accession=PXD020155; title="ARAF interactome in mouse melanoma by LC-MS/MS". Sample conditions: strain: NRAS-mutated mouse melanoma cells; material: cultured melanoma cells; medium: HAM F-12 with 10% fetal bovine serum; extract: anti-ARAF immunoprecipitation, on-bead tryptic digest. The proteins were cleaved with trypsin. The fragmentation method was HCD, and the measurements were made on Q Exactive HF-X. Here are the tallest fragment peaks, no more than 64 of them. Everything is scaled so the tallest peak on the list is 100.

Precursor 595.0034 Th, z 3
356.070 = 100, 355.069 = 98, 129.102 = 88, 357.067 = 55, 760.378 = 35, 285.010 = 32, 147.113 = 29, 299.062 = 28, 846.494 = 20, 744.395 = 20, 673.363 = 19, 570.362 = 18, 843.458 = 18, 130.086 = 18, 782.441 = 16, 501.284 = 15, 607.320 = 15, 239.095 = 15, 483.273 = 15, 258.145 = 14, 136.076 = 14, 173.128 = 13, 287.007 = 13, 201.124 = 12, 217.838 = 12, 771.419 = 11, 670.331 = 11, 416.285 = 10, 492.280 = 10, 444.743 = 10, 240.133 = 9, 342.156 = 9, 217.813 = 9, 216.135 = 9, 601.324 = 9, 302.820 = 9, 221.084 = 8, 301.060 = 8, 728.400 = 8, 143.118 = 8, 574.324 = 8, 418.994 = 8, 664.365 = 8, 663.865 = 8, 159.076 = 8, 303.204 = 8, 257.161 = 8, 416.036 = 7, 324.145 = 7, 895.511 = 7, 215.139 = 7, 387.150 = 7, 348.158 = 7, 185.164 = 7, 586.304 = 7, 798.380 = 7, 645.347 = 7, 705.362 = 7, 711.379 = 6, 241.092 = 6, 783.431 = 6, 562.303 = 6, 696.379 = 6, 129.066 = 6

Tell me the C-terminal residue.
Lysine [K].

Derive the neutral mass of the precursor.
Result 1781.988 Da; calc: (m/z − 1.00728) × 3.

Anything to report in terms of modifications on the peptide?
No, none.

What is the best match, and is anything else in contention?
AGLSKLPDLKDAEAVQK [very strong, 99%]

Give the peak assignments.
129.066 -> b2 | 129.102 -> y1-H2O | 130.086 -> y1-NH3 | 147.113 -> y1 | 257.161 -> y2-H2O | 258.145 -> y2-NH3 | 387.150 -> internal DAEA | 444.743 -> y8^2+ | 492.280 -> y9-H2O^2+ | 501.284 -> y9^2+ | 570.362 -> b6 | 574.324 -> y5 | 607.320 -> y11^2+ | 645.347 -> y6 | 663.865 -> y12^2+ | 664.365 -> y12^2+ 13C | 696.379 -> b14-H2O^2+ | 760.378 -> y7 | 771.419 -> y14^2+ | 782.441 -> b8 | 895.511 -> b9
Probable co-eluting peptide: GFHTTIDIGVK [z=2] - 303.204 -> y3 | 342.156 -> b3 | 416.285 -> y4 | 846.494 -> y8